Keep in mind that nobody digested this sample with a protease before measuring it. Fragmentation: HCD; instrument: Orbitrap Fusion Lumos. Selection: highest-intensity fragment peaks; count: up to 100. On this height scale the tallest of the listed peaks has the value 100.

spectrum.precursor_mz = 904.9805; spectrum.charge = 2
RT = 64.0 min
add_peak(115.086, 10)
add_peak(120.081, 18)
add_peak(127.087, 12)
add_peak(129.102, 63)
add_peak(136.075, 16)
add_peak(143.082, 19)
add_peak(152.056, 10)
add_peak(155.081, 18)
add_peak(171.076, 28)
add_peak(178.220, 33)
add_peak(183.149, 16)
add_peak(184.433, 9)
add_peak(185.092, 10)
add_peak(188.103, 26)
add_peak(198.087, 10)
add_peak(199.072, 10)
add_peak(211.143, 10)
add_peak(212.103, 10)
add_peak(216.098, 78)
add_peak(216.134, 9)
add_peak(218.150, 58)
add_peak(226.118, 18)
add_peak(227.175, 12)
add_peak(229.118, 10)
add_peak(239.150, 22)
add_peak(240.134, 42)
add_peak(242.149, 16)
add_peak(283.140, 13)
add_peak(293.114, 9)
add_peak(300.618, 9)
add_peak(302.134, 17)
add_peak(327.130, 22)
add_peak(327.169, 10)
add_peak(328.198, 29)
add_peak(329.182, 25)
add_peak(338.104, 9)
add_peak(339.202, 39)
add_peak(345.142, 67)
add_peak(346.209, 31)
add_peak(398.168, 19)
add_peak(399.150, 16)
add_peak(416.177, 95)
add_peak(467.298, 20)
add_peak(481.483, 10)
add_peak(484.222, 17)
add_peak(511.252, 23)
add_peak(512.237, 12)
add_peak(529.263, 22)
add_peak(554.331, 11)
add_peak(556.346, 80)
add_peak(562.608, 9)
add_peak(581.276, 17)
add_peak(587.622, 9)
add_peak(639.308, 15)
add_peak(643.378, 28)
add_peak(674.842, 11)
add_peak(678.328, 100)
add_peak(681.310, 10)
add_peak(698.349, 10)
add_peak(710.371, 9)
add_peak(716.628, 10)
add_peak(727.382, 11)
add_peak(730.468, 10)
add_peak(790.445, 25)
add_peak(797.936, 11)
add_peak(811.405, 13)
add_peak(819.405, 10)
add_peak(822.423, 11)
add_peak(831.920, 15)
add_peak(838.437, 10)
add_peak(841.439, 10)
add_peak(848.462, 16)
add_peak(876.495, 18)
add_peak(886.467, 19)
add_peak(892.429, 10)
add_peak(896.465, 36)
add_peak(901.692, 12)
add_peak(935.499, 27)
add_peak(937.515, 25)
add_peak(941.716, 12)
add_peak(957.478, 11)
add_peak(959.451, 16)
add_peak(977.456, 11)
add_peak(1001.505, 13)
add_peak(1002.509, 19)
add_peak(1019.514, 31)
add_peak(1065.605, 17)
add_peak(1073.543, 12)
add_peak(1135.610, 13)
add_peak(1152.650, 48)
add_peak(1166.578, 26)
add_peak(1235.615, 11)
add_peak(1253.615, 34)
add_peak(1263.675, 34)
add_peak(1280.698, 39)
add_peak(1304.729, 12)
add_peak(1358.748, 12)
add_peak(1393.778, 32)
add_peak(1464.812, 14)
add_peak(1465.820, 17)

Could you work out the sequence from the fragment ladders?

The precursor at m/z 904.9805, charge 2+, has a neutral mass of 1807.946 Da.

We read the y series from the C-terminus, starting from water plus a proton (19.018):
y2 218.150: +199.132 = a gap, perhaps A + K
y3 346.209: +128.059 = Q
y5 556.346: +210.137 = a gap, perhaps L/I + P
y6 643.378: +87.032 = S
y7 790.445: +147.067 = F
y8 937.515: +147.070 = F
y9 1065.605: +128.090 = K
y10 1152.650: +87.045 = S
y11 1280.698: +128.048 = Q
y12 1393.778: +113.080 = L/I
y13 1464.812: +71.034 = A
From the last y ion to the intact peptide (MH+): 344.14 = a gap, not read here

Reading from the N-terminal end, the b series starts at a proton (1.007):
b2 216.098: +215.091 = a gap, perhaps N + T, or Q + S
b3 345.142: +129.044 = E
b4 416.177: +71.035 = A
b5 529.263: +113.086 = L/I
b 1019.514: +490.251 = a gap, not read here
b 1166.578: +147.064 = F
b 1253.615: +87.037 = S

Partial sequence: <215.091>EALQSKFFS<210.137>Q<199.132>. Any L could be I.

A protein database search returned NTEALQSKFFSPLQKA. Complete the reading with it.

Gap 215.091 -> NT (215.091)
Gap 210.137 -> PL (210.137)
Gap 199.132 -> KA (199.132)
The whole peptide comes to 1807.947 Da, against 1807.946 measured.

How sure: almost certain
Annotation:
120.081: F immonium
183.149: internal PL-28
185.092: internal SP
188.103: a2
198.087: b2-18
199.072: b2-17
211.143: internal PL
216.098: b2
216.134: internal SK
218.150: y2
242.149: internal LQ
302.134: internal TEA
327.130: b3-18
328.198: y3-18
329.182: y3-17
339.202: internal PLQ
345.142: b3
346.209: y3
398.168: b4-18
399.150: b4-17
416.177: b4
467.298: internal PLQK
511.252: b5-18
512.237: b5-17
529.263: b5
556.346: y5
639.308: b6-18
643.378: y6
790.445: y7
896.465: p-17^2
937.515: y8
1001.505: b9-18
1019.514: b9
1065.605: y9
1135.610: y10-17
1152.650: y10
1166.578: b10
1235.615: b11-18
1253.615: b11
1263.675: y11-17
1280.698: y11
1393.778: y12
1464.812: y13
1465.820: y13+i